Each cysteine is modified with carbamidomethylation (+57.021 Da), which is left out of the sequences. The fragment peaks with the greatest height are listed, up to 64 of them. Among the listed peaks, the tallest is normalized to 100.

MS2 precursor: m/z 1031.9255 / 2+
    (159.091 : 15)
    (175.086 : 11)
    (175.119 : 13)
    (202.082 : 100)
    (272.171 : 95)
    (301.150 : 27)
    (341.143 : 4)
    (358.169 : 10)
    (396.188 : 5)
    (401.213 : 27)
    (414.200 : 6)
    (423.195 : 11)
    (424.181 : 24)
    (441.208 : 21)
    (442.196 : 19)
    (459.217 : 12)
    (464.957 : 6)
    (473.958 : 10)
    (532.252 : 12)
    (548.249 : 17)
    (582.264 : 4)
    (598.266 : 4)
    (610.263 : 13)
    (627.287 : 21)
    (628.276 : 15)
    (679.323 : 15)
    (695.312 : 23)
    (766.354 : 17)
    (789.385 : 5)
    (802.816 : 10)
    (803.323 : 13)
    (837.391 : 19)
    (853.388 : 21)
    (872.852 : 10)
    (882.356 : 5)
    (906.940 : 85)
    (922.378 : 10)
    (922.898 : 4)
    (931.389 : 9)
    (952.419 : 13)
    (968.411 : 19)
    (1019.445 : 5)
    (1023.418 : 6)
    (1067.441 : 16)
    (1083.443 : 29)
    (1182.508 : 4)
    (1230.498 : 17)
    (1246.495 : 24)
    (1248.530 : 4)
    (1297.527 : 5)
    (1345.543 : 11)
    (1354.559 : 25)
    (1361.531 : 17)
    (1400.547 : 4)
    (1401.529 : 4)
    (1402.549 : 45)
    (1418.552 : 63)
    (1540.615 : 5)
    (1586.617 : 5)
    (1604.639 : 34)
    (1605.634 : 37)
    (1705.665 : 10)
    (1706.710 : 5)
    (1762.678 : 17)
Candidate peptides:
1) SNVGTWGDYDDSAFM[Oxidation]EPR: 0.99
PTMs: oxidation on M15
Elemental formula: C88H123N23O33S
Monoisotopic mass: 2061.8374 Da
Mass error: -0.5 ppm
Bond coverage: 16 of 17
Observed mass: 2061.836 Da
Stretches of unproven order: S1-N2
Fragment ions: 202.082: b2, 272.171: y2, 1418.552: y12, 1605.634: y13 M+1, 1604.639: y13, 1083.443: y9, 301.150: b3, 401.213: y3, 1354.559: y12-CH4SO, 1246.495: y10, 695.312: y5, 853.388: y7, 441.208: b5-H2O, 627.287: b6-H2O, 442.196: b5-NH3, 968.411: y8, 1361.531: y11, 766.354: y6, 548.249: y4, 1762.678: y15, 628.276: b6-NH3, 159.091: Imm-W, 803.323: y13(2+) M+1, 175.119: y1, 459.217: b5, 802.816: y13(2+), 922.378: y16-H2O(2+), 358.169: b4, 1705.665: y14, 872.852: y15-H2O(2+), 931.389: y16(2+), 1023.418: p-NH3(2+), 1019.445: y9-CH4SO, 1297.527: y11-CH4SO, 1586.617: y13-H2O, 789.385: y7-CH4SO, 1401.529: y12-NH3, 341.143: b4-NH3, 1400.547: y12-H2O, 1182.508: y10-CH4SO

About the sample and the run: Species: Homo sapiens. The sample was digested using trypsin. The fragmentation method was HCD.